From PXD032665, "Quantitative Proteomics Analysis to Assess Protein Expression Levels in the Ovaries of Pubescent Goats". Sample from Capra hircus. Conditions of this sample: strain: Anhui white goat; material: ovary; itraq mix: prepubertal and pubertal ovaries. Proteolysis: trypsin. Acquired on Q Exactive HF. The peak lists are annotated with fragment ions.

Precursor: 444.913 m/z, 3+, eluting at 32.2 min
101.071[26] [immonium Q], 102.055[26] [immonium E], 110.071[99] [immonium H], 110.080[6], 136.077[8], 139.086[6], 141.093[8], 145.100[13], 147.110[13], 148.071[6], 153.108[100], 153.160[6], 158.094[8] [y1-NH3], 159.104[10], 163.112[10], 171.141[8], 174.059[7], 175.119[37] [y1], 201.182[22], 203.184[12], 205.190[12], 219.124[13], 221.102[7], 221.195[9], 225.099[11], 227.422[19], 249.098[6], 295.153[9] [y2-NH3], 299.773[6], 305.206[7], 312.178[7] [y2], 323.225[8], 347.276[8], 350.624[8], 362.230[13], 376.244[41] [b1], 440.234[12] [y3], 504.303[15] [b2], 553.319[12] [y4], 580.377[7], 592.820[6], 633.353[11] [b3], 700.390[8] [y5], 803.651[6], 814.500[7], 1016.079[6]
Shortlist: {"[iTRAQ8plex]-AQEFLQHR": "very strong"}
Mods: an iTRAQ 8-plex tag on the N-terminus; Formula: C52[13C]7H93N18[15N]O16; Calculated mass: 1331.7253 Da; Bonds covered: 7 of 7; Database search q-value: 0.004; Observed mass: 1331.717 Da